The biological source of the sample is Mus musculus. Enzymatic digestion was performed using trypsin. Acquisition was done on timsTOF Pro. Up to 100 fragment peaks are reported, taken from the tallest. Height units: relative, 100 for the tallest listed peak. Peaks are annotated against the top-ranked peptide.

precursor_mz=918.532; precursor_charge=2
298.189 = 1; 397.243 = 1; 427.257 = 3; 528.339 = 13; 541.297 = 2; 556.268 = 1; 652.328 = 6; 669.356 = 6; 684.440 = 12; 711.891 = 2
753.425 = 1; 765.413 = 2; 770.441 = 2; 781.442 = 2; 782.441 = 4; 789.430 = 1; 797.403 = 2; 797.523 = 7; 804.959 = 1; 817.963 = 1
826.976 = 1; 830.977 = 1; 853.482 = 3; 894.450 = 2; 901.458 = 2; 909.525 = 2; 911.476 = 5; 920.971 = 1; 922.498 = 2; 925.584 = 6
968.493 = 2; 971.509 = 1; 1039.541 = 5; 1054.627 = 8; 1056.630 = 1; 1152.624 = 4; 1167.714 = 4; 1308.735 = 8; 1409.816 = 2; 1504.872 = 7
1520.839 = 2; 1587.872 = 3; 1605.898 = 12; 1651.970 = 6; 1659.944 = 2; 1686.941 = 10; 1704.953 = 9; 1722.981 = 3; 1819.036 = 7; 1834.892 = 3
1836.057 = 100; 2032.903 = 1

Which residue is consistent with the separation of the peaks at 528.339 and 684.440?
The gap is 156.101, which matches arginine (R), residue mass 156.101.

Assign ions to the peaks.
y5 = 528.339; y6 = 684.440; y7 = 797.523; y8 = 925.584; y9 = 1054.627; y10 = 1167.714; y12 = 1409.816; y15 = 1722.981; b4 = 427.257; b5 = 541.297; b6 = 669.356; b7 = 782.441; b8 = 911.476; b9 = 1039.541; b10 = 1152.624; b11 = 1308.735; b13 = 1504.872; b14 = 1605.898; b15 = 1704.953; y13-H2O = 1520.839; y14-NH3++ = 817.963; y15-NH3++ = 853.482; b6-NH3 = 652.328; b7-NH3 = 765.413; b8-NH3 = 894.450; b14-H2O = 1587.872; b15-H2O = 1686.941; p-H2O++ = 909.525; p = 1836.057; int(PVTV) = 397.243

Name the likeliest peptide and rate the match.
  IALENQLEQLRPVTVL, firm, 99%